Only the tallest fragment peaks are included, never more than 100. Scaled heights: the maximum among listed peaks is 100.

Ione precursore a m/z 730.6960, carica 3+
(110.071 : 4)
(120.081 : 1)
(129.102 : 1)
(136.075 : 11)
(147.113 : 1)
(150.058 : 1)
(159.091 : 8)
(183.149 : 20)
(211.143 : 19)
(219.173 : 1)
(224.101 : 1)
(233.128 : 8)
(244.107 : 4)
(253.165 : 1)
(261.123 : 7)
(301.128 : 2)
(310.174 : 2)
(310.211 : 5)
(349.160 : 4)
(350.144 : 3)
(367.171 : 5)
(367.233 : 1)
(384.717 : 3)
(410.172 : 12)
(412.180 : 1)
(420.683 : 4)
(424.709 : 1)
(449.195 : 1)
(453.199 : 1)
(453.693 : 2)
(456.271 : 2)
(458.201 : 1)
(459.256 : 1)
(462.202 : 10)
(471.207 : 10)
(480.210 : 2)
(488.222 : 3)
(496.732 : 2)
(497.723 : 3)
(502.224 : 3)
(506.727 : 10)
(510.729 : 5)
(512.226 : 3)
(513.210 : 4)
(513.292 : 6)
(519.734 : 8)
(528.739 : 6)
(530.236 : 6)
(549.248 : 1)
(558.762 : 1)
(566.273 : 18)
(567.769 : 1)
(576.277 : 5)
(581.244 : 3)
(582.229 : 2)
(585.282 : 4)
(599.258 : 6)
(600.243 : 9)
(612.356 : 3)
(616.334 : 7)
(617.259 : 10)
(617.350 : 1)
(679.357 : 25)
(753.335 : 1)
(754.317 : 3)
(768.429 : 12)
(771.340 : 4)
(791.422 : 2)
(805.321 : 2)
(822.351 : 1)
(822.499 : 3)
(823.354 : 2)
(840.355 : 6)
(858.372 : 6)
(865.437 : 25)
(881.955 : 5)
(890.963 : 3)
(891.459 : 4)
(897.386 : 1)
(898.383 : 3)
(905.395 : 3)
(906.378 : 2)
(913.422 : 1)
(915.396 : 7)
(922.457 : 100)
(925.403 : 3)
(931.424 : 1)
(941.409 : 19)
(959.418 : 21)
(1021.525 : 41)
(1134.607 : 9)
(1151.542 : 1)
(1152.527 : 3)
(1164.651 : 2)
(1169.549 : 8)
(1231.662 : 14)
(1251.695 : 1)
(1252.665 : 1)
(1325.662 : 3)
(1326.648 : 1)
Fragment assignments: 150.058 -> y1 | 410.172 -> y3 | 566.273 -> y4 | 679.357 -> y5 | 865.437 -> y6 | 922.457 -> y7 | 1021.525 -> y8 | 1134.607 -> y9 | 1231.662 -> y10 | 616.334 -> y10^2 | 367.171 -> b3 | 530.236 -> b4 | 617.259 -> b5 | 771.340 -> b7 | 858.372 -> b8 | 959.418 -> b9 | 480.210 -> b9^2 | 528.739 -> b10^2 | 1169.549 -> b11 | 585.282 -> b11^2 | 890.963 -> b16^2 | 549.248 -> y4-17 | 424.709 -> y6-17^2 | 349.160 -> b3-18 | 350.144 -> b3-17 | 512.226 -> b4-18 | 513.210 -> b4-17 | 599.258 -> b5-18 | 600.243 -> b5-17 | 753.335 -> b7-18 | 754.317 -> b7-17 | 840.355 -> b8-18 | 420.683 -> b8-18^2 | 941.409 -> b9-18 | 471.207 -> b9-18^2 | 519.734 -> b10-18^2 | 1151.542 -> b11-18 | 1152.527 -> b11-17 | 576.277 -> b11-18^2 | 881.955 -> b16-18^2 | 931.424 -> a9 | 183.149 -> int. PL-28 | 211.143 -> int. PL | 233.128 -> int. PY-28 | 244.107 -> int. GW | 261.123 -> int. PY | 301.128 -> int. HY | 310.211 -> int. PLV | 367.233 -> int. PLVG | 456.271 -> int. WLR | 513.292 -> int. GWLR | 110.071 -> Imm-H | 136.075 -> Imm-Y | 159.091 -> Imm-W | 891.459 -> b16^2 M+1
Putative peptide: QTHYSPGSTPLVGWLRPYM - confident
Cleavages seen: 14 of 18; Protein: Snurportin-1 (SNUPN, O95149); Protein positions: 263-281; Taxon: Homo sapiens; Precursor neutral mass: 2189.066 Da; Residues whose order the peaks leave open: Q1-H3, P6-G7, P17-Y18

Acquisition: The analysed material came from Homo sapiens. Fragmentation technique: HCD.